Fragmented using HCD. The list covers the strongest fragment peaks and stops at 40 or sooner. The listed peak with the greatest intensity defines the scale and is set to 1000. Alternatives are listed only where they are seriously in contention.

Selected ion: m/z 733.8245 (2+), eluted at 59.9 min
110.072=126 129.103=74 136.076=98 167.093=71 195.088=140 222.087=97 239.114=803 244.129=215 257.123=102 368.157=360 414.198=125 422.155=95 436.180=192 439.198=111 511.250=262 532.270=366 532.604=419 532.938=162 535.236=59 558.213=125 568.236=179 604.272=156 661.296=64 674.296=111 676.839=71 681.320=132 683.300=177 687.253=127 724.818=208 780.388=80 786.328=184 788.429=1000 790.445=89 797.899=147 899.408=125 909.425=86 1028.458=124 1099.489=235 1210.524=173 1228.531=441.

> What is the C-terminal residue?
Threonine (T)

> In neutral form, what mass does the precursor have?
Result 1465.634 Da; calc: (m/z − 1.00728) × 2.

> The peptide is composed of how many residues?
13 residues long.

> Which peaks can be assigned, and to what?
257.123	y2 +HT
558.213	y5 +GEN(+0.98)
687.253	y6 +E
786.328	y7 +V
899.408	y8 +I
1028.458	y9 +E
1099.489	y10 +A
1228.531	y11 +E
683.300	y12^2 +H
239.114	b2 +TH
368.157	b3 +E
439.198	b4 +A
568.236	b5 +E
681.320	b6 +I
780.388	b7 +V
909.425	b8 +E
1210.524	b11 +GEN(+0.98)
674.296	b12^2 +H
724.818	precursor-H2O^2
110.072	H immonium

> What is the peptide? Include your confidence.
THEAEIVEGEN(+0.98)HT
Est. probability: 0.99
Runners-up: none found